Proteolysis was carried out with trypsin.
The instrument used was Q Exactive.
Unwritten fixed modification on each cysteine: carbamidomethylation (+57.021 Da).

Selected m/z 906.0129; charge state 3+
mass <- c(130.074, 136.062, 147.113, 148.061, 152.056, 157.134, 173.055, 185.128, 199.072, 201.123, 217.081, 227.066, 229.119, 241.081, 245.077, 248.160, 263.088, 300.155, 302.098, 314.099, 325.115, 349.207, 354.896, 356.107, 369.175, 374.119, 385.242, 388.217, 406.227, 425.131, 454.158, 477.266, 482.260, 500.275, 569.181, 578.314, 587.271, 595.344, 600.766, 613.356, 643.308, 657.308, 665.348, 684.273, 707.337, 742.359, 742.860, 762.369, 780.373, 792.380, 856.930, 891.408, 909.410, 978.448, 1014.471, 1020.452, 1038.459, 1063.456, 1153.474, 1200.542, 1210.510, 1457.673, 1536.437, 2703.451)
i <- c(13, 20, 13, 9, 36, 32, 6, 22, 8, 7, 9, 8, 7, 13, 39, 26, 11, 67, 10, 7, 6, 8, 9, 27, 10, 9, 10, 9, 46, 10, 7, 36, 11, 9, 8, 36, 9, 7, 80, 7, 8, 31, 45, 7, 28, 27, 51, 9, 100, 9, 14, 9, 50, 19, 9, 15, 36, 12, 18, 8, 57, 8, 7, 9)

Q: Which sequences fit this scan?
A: ALDISLS[+79.9663]S[+79.9663]GEEDEGDEEDSTAGTTK [probable]

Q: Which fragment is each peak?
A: 147.113 is y1; 248.160 is y2; 349.207 is y3; 406.227 is y4; 477.266 is y5; 578.314 is y6; 665.348 is y7; 780.373 is y8; 909.410 is y9; 1038.459 is y10; 1210.510 is y12; 185.128 is b2; 300.155 is b3; 500.275 is b5; 613.356 is b6; 388.217 is y4-H2O; 762.369 is y8-H2O; 891.408 is y9-H2O; 1020.452 is y10-H2O; 482.260 is b5-H2O; 595.344 is b6-H2O; 157.134 is a2; 173.055 is internal-GD; 201.123 is internal-IS; 217.081 is internal-ED-CO; 227.066 is internal-ED-H2O; 229.119 is internal-LD; 245.077 is internal-ED; 302.098 is internal-DEG; 356.107 is internal-EED-H2O; 374.119 is internal-EED

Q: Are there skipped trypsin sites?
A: Zero missed sites.